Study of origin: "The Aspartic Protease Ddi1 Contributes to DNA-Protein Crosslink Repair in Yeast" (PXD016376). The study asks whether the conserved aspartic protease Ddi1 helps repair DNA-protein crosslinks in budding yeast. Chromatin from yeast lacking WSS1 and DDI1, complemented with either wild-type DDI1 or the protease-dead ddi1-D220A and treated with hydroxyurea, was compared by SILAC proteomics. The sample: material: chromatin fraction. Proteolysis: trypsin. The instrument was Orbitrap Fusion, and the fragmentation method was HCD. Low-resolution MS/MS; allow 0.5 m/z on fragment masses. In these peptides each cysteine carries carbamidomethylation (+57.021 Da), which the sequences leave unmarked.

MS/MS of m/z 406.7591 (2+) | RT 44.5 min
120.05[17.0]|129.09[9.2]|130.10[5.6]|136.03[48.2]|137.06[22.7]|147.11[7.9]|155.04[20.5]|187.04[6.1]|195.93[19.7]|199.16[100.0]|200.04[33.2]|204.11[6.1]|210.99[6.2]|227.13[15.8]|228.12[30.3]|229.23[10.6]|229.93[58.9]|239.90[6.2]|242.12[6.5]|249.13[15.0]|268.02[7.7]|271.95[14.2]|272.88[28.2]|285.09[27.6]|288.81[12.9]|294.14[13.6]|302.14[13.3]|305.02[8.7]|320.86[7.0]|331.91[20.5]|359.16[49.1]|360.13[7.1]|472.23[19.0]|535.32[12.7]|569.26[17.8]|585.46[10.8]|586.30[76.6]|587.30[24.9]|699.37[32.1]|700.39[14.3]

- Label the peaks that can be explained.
  155.04 = y1; 302.14 = y2; 359.16 = y3; 472.23 = y4; 586.30 = y5; 699.37 = y6; 227.13 = b2; 285.09 = y2-NH3; 569.26 = y5-NH3; 199.16 = a2; 120.05 = imm(F); 360.13 = y3+i; 587.30 = y5+i; 700.39 = y6+i

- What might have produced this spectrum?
  LINIGFK[Label:13C(6)15N(2)]
Reliability: 99%
Alternatives: none

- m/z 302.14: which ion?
  You are looking at y2 at m/z 302.14, which corresponds to the last 2 residues (FK), charge 1+.